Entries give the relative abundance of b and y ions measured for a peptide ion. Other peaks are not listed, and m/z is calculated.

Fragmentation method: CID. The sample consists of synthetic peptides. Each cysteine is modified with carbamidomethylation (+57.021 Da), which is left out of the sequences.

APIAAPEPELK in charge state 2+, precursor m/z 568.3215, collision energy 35
Peak: 169.097 / 1 "b2";
Peak: 260.197 / 4 "y2";
Peak: 282.181 / 14 "b3";
Peak: 353.218 / 20 "b4";
Peak: 392.216 / 3 "y7++";
Peak: 424.255 / 41 "b5";
Peak: 484.277 / 5 "y9++";
Peak: 486.292 / 9 "y4";
Peak: 532.803 / 20 "y10++";
Peak: 650.351 / 6 "b7";
Peak: 712.388 / 100 "y6";
Peak: 783.425 / 36 "y7";
Peak: 854.462 / 39 "y8";
Peak: 876.446 / 10 "b9";
Peak: 967.546 / 12 "y9";
Peak: 989.530 / 3 "b10"

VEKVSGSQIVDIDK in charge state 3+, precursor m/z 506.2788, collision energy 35
Peak: 147.113 / 1 "y1";
Peak: 229.118 / 13 "b2";
Peak: 262.140 / 4 "y2";
Peak: 295.163 / 6 "y5++";
Peak: 344.187 / 20 "b7++";
Peak: 351.705 / 15 "y6++";
Peak: 357.213 / 23 "b3";
Peak: 375.224 / 8 "y3";
Peak: 408.217 / 33 "b8++";
Peak: 415.735 / 71 "y7++";
Peak: 456.282 / 23 "b4";
Peak: 459.251 / 6 "y8++";
Peak: 464.759 / 43 "b9++";
Peak: 487.761 / 10 "y9++";
Peak: 490.251 / 34 "y4";
Peak: 514.293 / 5 "b10++";
Peak: 531.277 / 5 "y10++";
Peak: 543.314 / 4 "b5";
Peak: 571.806 / 22 "b11++";
Peak: 580.812 / 6 "y11++";
Peak: 589.319 / 100 "y5";
Peak: 600.335 / 3 "b6";
Peak: 628.348 / 3 "b12++";
Peak: 644.859 / 40 "y12++";
Peak: 685.862 / 9 "b13++";
Peak: 687.367 / 38 "b7";
Peak: 702.403 / 57 "y6";
Peak: 709.380 / 30 "y13++";
Peak: 815.426 / 32 "b8";
Peak: 830.462 / 4 "y7";
Peak: 928.510 / 5 "b9"

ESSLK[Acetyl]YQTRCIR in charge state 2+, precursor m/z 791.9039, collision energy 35
Peak: 304.114 / 2 "b3";
Peak: 375.687 / 1 "b6++";
Peak: 448.234 / 8 "y3";
Peak: 490.240 / 2 "b8++";
Peak: 498.756 / 2 "y7++";
Peak: 583.809 / 3 "y8++";
Peak: 587.304 / 6 "b5";
Peak: 604.335 / 4 "y4";
Peak: 640.351 / 3 "y9++";
Peak: 683.867 / 6 "y10++";
Peak: 705.382 / 2 "y5";
Peak: 727.383 / 100 "y11++";
Peak: 750.367 / 4 "b6";
Peak: 833.441 / 2 "y6";
Peak: 979.473 / 38 "b8";
Peak: 996.504 / 3 "y7";
Peak: 1135.574 / 6 "b9";
Peak: 1279.694 / 1 "y9";
Peak: 1295.605 / 2 "b10";
Peak: 1408.689 / 14 "b11"

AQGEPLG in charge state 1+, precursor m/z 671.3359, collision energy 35
Peak: 200.103 / 4 "b2";
Peak: 257.124 / 5 "b3";
Peak: 286.176 / 100 "y3";
Peak: 386.167 / 35 "b4";
Peak: 415.219 / 2 "y4";
Peak: 472.240 / 15 "y5";
Peak: 483.220 / 4 "b5";
Peak: 596.304 / 52 "b6"

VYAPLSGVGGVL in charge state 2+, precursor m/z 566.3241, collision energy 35
Peak: 231.170 / 3 "y2";
Peak: 263.139 / 21 "b2";
Peak: 288.192 / 2 "y3";
Peak: 334.176 / 40 "b3";
Peak: 345.213 / 16 "y4";
Peak: 431.229 / 3 "b4";
Peak: 444.282 / 10 "y5";
Peak: 501.303 / 100 "y6";
Peak: 544.313 / 59 "b5";
Peak: 588.335 / 32 "y7";
Peak: 631.345 / 22 "b6";
Peak: 688.366 / 6 "b7";
Peak: 701.419 / 2 "y8";
Peak: 787.435 / 36 "b8";
Peak: 798.472 / 90 "y9";
Peak: 844.456 / 3 "b9";
Peak: 869.509 / 3 "y10";
Peak: 901.478 / 7 "b10";
Peak: 1000.546 / 25 "b11"

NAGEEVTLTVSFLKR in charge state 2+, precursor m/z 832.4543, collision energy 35
Peak: 243.109 / 2 "b3";
Peak: 303.214 / 2 "y2";
Peak: 372.151 / 3 "b4";
Peak: 416.298 / 4 "y3";
Peak: 425.761 / 3 "y7++";
Peak: 482.303 / 3 "y8++";
Peak: 501.194 / 8 "b5";
Peak: 532.827 / 3 "y9++";
Peak: 563.366 / 12 "y4";
Peak: 582.361 / 5 "y10++";
Peak: 600.262 / 8 "b6";
Peak: 646.882 / 6 "y11++";
Peak: 650.398 / 25 "y5";
Peak: 701.310 / 12 "b7";
Peak: 711.404 / 10 "y12++";
Peak: 739.914 / 29 "y13++";
Peak: 745.398 / 6 "b14++";
Peak: 749.467 / 21 "y6";
Peak: 775.433 / 25 "y14++";
Peak: 814.394 / 100 "b8";
Peak: 850.515 / 38 "y7";
Peak: 915.442 / 8 "b9";
Peak: 963.599 / 27 "y8";
Peak: 1014.510 / 6 "b10";
Peak: 1064.646 / 48 "y9";
Peak: 1101.542 / 5 "b11";
Peak: 1163.715 / 20 "y10";
Peak: 1292.757 / 18 "y11";
Peak: 1361.695 / 2 "b13";
Peak: 1421.800 / 3 "y12";
Peak: 1478.821 / 3 "y13";
Peak: 1489.790 / 1 "b14"